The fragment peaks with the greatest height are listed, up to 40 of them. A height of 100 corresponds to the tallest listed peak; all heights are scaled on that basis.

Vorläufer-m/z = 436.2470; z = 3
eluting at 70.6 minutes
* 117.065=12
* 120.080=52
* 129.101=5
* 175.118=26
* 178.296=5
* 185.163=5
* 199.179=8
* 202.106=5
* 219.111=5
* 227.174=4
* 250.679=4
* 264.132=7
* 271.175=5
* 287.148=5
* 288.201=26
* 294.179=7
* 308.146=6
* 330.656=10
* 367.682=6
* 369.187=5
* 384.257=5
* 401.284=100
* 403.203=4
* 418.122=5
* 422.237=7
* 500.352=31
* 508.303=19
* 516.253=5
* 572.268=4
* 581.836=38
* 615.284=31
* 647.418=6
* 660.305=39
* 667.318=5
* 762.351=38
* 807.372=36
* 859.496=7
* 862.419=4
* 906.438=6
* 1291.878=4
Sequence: [Carbamidomethyl]-SFRPDFVLIR (85%)
Cleavages seen: 8 of 9 | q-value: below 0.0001 | Species: Homo sapiens | Measured neutral mass: 1305.719 Da | Order not fixed by the main ion series: P4-D5
Ions assigned:
  117.065 a1+
  120.080 immonium F
  175.118 y1+
  199.179 int LI-CO
  227.174 int LI
  250.679 y4++
  264.132 a2+
  271.175 y2-NH3+
  288.201 y2+
  330.656 b5++
  369.187 int RPD
  384.257 y3-NH3+
  401.284 y3+
  500.352 y4+
  508.303 y8++
  516.253 int FRPD
  581.836 y9++
  647.418 y5+
  660.305 b5+
  807.372 b6+
  859.496 y7+
  906.438 b7+

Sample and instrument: Biological source: Homo sapiens. Cleavage enzyme: trypsin. The instrument was Orbitrap Fusion Lumos, and the fragmentation method was HCD.